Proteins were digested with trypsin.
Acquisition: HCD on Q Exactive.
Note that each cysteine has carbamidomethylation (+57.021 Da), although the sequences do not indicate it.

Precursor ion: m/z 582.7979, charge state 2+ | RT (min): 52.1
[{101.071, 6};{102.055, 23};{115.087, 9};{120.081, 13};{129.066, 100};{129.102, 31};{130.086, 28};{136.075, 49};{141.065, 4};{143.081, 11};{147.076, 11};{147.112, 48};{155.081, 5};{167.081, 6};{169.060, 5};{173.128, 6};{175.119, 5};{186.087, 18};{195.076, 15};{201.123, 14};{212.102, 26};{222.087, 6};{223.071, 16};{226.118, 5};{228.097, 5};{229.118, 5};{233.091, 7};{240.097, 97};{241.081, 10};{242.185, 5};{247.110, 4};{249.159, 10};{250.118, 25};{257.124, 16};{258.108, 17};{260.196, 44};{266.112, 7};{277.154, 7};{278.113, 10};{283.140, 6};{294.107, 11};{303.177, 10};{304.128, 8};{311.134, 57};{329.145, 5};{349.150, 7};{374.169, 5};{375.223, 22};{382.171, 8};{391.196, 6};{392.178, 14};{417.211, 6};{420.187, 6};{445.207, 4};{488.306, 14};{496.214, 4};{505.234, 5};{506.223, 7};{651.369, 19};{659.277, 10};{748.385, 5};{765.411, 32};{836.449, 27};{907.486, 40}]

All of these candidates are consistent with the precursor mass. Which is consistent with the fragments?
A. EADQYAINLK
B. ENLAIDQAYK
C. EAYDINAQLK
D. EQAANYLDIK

D = EQAANYLDIK.

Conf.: 99%
Identified fragments:
240.10 b2-H2O
311.13 b3-H2O
136.08 immonium Y
147.11 y1
260.20 y2
907.49 y8
765.41 y6
129.10 y1-H2O
130.09 y1-NH3
836.45 y7
250.12 internal NY-CO
102.06 a1
375.22 y3
651.37 y5
186.09 internal AN
258.11 b2
257.12 internal AAN
392.18 internal YLD
488.31 y4
201.12 internal LD-CO
143.08 internal AA
659.28 b6-H2O
278.11 internal NY
249.16 internal YL-CO
241.08 b2-NH3
115.09 internal AA-CO
382.17 b4-H2O
349.15 internal ANY
277.15 internal YL
506.22 internal NYLD
420.19 internal AANY
391.20 internal NYL
101.07 immonium Q
229.12 internal LD
748.39 y6-NH3
329.15 b3
242.19 y2-H2O
496.21 b5-H2O